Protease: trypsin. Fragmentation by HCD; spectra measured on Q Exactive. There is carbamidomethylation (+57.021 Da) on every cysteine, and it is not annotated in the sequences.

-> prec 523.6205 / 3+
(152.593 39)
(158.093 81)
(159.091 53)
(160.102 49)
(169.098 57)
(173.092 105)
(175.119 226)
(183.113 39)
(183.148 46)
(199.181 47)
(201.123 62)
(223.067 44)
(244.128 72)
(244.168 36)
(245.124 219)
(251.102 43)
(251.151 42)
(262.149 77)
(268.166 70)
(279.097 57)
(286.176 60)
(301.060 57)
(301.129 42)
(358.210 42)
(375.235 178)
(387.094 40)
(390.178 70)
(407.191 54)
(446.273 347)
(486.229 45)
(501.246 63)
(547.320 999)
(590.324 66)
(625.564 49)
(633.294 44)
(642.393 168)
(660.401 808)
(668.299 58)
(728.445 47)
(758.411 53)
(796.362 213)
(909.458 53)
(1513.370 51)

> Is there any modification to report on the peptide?
No, nothing to report.

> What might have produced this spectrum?
YDKFNQILTALSR, confident, 99%

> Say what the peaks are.
  547.320 y5
  660.401 y6
  446.273 y4
  175.119 y1
  245.124 y2-17
  796.362 b6
  375.235 y3
  642.393 y6-18
  173.092 int(TA)
  158.093 y1-17
  262.149 y2
  244.128 int(DK)
  268.166 int(LTA-18)
  390.178 b6-17(2+)
  201.123 int(LS)
  286.176 int(LTA)
  668.299 b5
  279.097 b2
  407.191 b3
  909.458 b7
  251.102 a2
  358.210 y3-17
  183.113 int(LS-18)

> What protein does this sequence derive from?
Breast cancer anti-estrogen resistance protein 3 homolog (Bcar3, Q9QZK2), residues 796 to 808.

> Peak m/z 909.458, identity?
The m/z 909.458 peak is b7, meaning the first 7 residues (YDKFNQI), charge 1+.

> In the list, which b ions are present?
b2, b3, b5, b6 and b7.

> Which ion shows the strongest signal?
The peak at m/z 547.320 is the ion y5, which here means the last 5 residues (TALSR), charge 1+.